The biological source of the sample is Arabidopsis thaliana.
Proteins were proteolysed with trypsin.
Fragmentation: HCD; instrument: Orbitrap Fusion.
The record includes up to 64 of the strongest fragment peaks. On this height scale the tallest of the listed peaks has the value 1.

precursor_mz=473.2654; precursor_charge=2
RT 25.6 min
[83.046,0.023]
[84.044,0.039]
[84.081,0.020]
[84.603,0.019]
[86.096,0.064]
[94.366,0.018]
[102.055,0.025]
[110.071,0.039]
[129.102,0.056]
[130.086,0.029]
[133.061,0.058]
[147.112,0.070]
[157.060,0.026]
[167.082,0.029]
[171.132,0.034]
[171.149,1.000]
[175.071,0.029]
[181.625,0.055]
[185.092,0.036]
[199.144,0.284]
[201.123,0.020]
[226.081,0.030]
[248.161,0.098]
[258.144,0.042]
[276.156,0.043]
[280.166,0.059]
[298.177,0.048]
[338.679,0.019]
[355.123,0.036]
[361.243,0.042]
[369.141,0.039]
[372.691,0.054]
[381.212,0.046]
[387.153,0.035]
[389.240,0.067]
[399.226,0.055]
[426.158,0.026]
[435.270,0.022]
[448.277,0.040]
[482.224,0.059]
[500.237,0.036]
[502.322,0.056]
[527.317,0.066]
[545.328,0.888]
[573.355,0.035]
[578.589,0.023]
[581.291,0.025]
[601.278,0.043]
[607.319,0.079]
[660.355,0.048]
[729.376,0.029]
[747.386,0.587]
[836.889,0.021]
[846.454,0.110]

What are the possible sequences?
VVSDPSLTK
Assignment confidence: 0.99
Competing matches: nothing close

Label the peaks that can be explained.
84.081 [Imm-K-NH3], 86.096 [Imm-L/I], 129.102 [y1-H2O], 130.086 [y1-NH3], 147.112 [y1], 167.082 [internal-PS-H2O], 171.149 [a2], 185.092 [internal-PS], 199.144 [b2], 201.123 [internal-SL], 248.161 [y2], 280.166 [internal-PSL-H2O], 298.177 [internal-PSL], 361.243 [y3], 387.153 [internal-SDPS], 448.277 [y4], 527.317 [y5-H2O], 545.328 [y5], 660.355 [y6], 729.376 [y7-H2O], 747.386 [y7], 846.454 [y8]

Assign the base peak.
The peak at m/z 171.149 belongs to a2, i.e. the first 2 residues (VV), charge 1+, minus CO.

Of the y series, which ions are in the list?
y1, y2, y3, y4, y5, y6, y7 and y8.

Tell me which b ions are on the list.
b2.

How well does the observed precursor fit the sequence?
The theoretical value, m/z 473.2662, yields a relative error of -1.7 ppm.